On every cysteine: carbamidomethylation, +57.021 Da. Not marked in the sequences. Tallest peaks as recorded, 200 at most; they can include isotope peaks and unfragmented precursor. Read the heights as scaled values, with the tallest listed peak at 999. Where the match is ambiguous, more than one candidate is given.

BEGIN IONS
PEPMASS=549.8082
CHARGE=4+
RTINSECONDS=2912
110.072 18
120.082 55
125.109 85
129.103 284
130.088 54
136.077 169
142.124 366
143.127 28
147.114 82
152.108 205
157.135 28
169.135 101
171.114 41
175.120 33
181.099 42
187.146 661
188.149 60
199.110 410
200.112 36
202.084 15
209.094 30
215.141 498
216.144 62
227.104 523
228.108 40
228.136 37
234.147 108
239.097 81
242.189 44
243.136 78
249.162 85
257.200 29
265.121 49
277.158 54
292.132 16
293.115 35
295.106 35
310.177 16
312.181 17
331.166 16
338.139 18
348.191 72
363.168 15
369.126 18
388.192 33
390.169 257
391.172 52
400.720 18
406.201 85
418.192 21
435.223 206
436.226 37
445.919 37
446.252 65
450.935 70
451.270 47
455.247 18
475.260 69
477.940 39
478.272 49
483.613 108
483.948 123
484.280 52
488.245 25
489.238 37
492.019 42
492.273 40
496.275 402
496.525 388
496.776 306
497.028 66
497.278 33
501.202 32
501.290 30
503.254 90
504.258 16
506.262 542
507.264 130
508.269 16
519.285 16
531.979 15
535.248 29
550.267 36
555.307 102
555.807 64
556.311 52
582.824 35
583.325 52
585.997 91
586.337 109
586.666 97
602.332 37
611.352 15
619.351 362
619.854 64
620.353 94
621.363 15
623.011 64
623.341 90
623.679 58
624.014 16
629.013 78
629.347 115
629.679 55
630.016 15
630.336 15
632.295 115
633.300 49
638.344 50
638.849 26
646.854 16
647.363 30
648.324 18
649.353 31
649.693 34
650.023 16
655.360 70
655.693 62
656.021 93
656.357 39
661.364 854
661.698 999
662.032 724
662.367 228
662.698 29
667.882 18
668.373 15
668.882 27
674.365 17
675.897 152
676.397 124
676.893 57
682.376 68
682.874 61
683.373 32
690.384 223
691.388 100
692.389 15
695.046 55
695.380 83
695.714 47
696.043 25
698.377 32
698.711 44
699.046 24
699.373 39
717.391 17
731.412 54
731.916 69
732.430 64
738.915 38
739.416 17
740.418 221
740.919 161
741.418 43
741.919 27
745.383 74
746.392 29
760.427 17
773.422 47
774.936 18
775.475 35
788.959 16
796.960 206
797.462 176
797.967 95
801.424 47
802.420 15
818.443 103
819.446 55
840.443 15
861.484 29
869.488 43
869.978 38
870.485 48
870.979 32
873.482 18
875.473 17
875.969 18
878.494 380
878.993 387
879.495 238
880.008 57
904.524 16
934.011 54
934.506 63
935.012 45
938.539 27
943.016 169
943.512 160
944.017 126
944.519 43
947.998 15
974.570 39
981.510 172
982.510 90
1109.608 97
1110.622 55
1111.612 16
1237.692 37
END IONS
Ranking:
1. LTPEYLELKKYQAIASNSK - 99%
Modified residues: none
Chemical formula: C100H162N24O31
Calculated mass: 2195.1838 Da
Mass error: +9.1 ppm
Intensity explained: 80%
Bonds covered: 18 of 18
From protein: Erlin-1 (ERLIN1, O75477)
Residues whose order the peaks leave open: none
Fragment ions:
mz,ion
147.114,y(1)+ +K
234.147,y(2)+ +S
348.191,y(3)+ +N
435.223,y(4)+ +S
506.262,y(5)+ +A
619.351,y(6)+ +I
310.177,y(6)++
690.384,y(7)+ +A
818.443,y(8)+ +Q
981.510,y(9)+ +Y
1109.608,y(10)+ +K
555.307,y(10)++
1237.692,y(11)+ +K
675.897,y(12)++ +L
450.935,y(12)+++
740.418,y(13)++ +E
796.960,y(14)++ +L
878.494,y(15)++ +Y
585.997,y(15)+++
943.016,y(16)++ +E
629.013,y(16)+++
661.364,y(17)+++ +P
496.275,y(17)++++
695.046,y(18)+++ +T
215.141,b(2)+ +LT
717.391,b(6)+
129.103,y(1)-H2O+
130.088,y(1)-NH3+
331.166,y(3)-NH3+
489.238,y(5)-NH3+
801.424,y(8)-NH3+
400.720,y(8)-H2O++
731.412,y(13)-H2O++
869.488,y(15)-H2O++
869.978,y(15)-NH3++
934.011,y(16)-H2O++
699.373,b(6)-H2O+
187.146,a(2)+
171.114,TP-CO internal
181.099,TP-H2O internal
199.110,TP internal
202.084,SN internal
209.094,PE-H2O internal
227.104,PE internal
242.189,LK internal
243.136,LE internal
249.162,YL-CO internal
257.200,KK internal
265.121,EY-CO internal
277.158,YL internal
292.132,YQ internal
293.115,EY internal
363.168,YQA internal
388.192,EYL-H2O internal
390.169,PEY internal
406.201,EYL internal
503.254,PEYL internal
519.285,YLEL internal
535.248,EYLE internal
632.295,PEYLE internal
745.383,PEYLEL internal
136.077,immonium Y
188.149,a(2)+ 13C
200.112,TP internal 13C
216.144,b(2)+ 13C
228.108,PE internal 13C
391.172,PEY internal 13C
436.226,y(4)+ 13C
451.270,y(12)+++ 13C
496.525,y(17)++++ 13C
496.776,y(17)++++ 13C2
497.028,y(17)++++ 13C3
504.258,PEYL internal 13C
507.264,y(5)+ 13C
508.269,y(5)+ 13C2
555.807,y(10)++ 13C
556.311,y(10)++ 13C2
586.337,y(15)+++ 13C
586.666,y(15)+++ 13C2
620.353,y(6)+ 13C
629.347,y(16)+++ 13C
629.679,y(16)+++ 13C2
630.016,y(16)+++ 13C3
633.300,PEYLE internal 13C
661.698,y(17)+++ 13C
662.032,y(17)+++ 13C2
662.367,y(17)+++ 13C3
676.397,y(12)++ 13C
676.893,y(12)++ 13C2
691.388,y(7)+ 13C
692.389,y(7)+ 13C2
695.380,y(18)+++ 13C
695.714,y(18)+++ 13C2
696.043,y(18)+++ 13C3
731.916,y(13)-H2O++ 13C
740.919,y(13)++ 13C
741.418,y(13)++ 13C2
741.919,y(13)++ 13C3
746.392,PEYLEL internal 13C
797.462,y(14)++ 13C
797.967,y(14)++ 13C2
802.420,y(8)-NH3+ 13C
819.446,y(8)+ 13C
870.485,y(15)-NH3++ 13C
870.979,y(15)-NH3++ 13C2
878.993,y(15)++ 13C
879.495,y(15)++ 13C2
934.506,y(16)-H2O++ 13C
935.012,y(16)-H2O++ 13C2
943.512,y(16)++ 13C
944.017,y(16)++ 13C2
944.519,y(16)++ 13C3
982.510,y(9)+ 13C

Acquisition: The biological source of the sample is Homo sapiens. The digesting enzyme was trypsin. Which fragmentation method? HCD.